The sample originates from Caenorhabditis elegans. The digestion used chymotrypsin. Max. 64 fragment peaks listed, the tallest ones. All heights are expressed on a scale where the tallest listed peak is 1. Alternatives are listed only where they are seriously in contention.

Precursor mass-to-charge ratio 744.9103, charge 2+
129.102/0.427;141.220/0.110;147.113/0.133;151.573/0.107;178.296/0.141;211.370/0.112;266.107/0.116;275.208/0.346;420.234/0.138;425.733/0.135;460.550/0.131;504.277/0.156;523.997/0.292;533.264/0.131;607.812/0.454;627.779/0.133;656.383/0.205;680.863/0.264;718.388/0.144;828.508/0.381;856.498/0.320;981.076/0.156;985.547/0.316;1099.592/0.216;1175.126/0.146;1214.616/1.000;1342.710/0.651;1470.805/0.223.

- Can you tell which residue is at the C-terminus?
  Lysine (K).

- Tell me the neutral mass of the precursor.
  Mass (neutral) 1487.806 Da, computed as (m/z − 1.00728) × 2.

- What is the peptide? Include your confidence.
  VNRASKTVENDKK
Estimated probability: 99%

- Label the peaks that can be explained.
  129.10 is y_1-H2O, 147.11 is y_1, 275.21 is y_2, 504.28 is y_4, 607.81 is b_11 2+, 656.38 is b_6, 828.51 is a_8, 856.50 is b_8, 985.55 is b_9, 1099.59 is b_10, 1214.62 is b_11, 1342.71 is b_12